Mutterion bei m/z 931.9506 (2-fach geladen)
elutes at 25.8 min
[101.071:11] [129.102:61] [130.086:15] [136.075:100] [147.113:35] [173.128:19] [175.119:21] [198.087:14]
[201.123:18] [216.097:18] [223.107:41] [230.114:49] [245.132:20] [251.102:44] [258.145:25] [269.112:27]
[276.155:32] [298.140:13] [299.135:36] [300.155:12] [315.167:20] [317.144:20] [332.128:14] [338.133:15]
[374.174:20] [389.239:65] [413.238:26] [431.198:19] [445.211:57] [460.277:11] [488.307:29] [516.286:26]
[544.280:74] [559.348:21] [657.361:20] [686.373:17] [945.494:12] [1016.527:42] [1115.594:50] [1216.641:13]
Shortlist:
#1 SLNYTNHTVM(ox)PEALEK (90%)
Mods: oxidation on M10
Elemental formula: C80H127N21O28S
Calculated mass: 1861.8880 Da
Mass error: -0.7 ppm
Share of listed intensity explained: 41%
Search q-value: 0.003
Protein match: Alpha-1,4 glucan phosphorylase (PCOR1329_LOCUS20764, A0ABN9RHF7)
Stretches of unproven order: S1-L2, Y4-M10, P11-E12
Fragment matches:
[101.071:11] [?] [129.102:61] [y1-H2O] [130.086:15] [y1-NH3] [136.075:100] [Y immonium] [147.113:35] [y1] [173.128:19] [a2] [175.119:21] [?] [198.087:14] [?]
[201.123:18] [b2] [216.097:18] [?] [223.107:41] [?] [230.114:49] [?] [245.132:20] [?] [251.102:44] [?] [258.145:25] [y2-H2O] [269.112:27] [?]
[276.155:32] [y2] [298.140:13] [b3-NH3] [299.135:36] [?] [300.155:12] [?] [315.167:20] [b3] [317.144:20] [?] [332.128:14] [?] [338.133:15] [?]
[374.174:20] [?] [389.239:65] [y3] [413.238:26] [?] [431.198:19] [?] [445.211:57] [int TVM(ox)P] [460.277:11] [y4] [488.307:29] [?] [516.286:26] [?]
[544.280:74] [?] [559.348:21] [?] [657.361:20] [?] [686.373:17] [y6] [945.494:12] [?] [1016.527:42] [?] [1115.594:50] [?] [1216.641:13] [?]

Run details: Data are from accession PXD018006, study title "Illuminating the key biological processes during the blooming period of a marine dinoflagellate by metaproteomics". Sample: Prorocentrum donghaiense. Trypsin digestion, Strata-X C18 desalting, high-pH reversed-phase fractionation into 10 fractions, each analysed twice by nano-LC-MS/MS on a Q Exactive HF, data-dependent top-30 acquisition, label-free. Sample conditions: material: cells (field phytoplankton); setting: coastal sea, dinoflagellate bloom area; extract: tryptic peptides, high-pH reversed-phase fraction. The proteins underwent trypsin digestion. Spectra from Q Exactive HF, fragmentation method HCD.